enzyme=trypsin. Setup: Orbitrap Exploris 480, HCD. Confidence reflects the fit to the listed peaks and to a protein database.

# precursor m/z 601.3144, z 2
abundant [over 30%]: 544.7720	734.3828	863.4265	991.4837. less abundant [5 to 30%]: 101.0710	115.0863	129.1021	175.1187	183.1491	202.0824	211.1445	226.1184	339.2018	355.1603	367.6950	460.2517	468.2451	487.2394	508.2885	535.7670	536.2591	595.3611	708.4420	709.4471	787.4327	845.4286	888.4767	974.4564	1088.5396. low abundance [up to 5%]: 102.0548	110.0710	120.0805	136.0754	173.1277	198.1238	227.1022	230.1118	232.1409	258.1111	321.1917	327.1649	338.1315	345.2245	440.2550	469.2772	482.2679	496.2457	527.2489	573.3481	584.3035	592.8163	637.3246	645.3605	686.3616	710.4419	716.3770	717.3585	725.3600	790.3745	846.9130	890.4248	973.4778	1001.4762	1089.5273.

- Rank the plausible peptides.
  #1 LPQEPEYLGR, confident

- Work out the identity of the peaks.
  imm Q	101.0710
imm E	102.0548
imm Y	136.0754
y1	175.1187
a2	183.1491
int. PQ-CO	198.1238
b2	211.1445
int. PQ	226.1184
int. EP	227.1022
y2	232.1409
b3-H2O	321.1917
b3	339.2018
y3	345.2245
int. PQE	355.1603
y6++	367.6950
b4	468.2451
y8-H2O++	487.2394
y8++	496.2457
y4	508.2885
y9-H2O++	535.7670
y9-NH3++	536.2591
y9++	544.7720
y5	637.3246
y6-H2O	716.3770
y6-NH3	717.3585
y6	734.3828
y7	863.4265
y8-H2O	973.4778
y8-NH3	974.4564
y8	991.4837
y9	1088.5396

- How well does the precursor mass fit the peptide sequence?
  Theoretical m/z 601.3142; mass error +0.3 ppm.

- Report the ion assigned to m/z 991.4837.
  m/z 991.4837, ion y8, the last 8 residues (QEPEYLGR), charge 1+.

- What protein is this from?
  Transcriptional regulator, TetR family (Amuc_0377, B2UNA4), residues 122 to 131.

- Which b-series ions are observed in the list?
  b2, b3 and b4.